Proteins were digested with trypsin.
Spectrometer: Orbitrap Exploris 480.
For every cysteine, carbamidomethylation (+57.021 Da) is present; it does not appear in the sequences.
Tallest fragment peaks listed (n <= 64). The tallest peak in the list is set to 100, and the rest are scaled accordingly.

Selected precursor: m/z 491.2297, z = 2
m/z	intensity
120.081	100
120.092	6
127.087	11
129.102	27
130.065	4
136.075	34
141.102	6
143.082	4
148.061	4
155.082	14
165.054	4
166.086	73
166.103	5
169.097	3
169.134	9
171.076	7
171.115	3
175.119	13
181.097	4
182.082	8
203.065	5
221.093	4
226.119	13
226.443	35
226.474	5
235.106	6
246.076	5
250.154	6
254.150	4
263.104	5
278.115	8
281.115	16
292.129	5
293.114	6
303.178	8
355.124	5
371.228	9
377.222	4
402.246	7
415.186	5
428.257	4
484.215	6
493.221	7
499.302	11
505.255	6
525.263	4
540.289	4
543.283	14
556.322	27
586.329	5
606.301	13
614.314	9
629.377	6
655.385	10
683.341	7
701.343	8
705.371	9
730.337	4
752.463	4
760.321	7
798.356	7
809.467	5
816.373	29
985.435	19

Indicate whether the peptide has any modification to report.
Negative.

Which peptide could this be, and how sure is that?
1. KLEGDASDF - confident, 99%

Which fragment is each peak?
imm. F: 120.08
y1: 166.09
y2-H2O: 263.10
y2: 281.12
b3: 371.23
b4: 428.26
b5-H2O: 525.26
b5: 543.28
b6: 614.31
b7-H2O: 683.34
b7: 701.34
b8-H2O: 798.36
b8: 816.37

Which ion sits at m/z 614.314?
m/z 614.314 is b6: the first 6 residues (KLEGDA), charge 1+.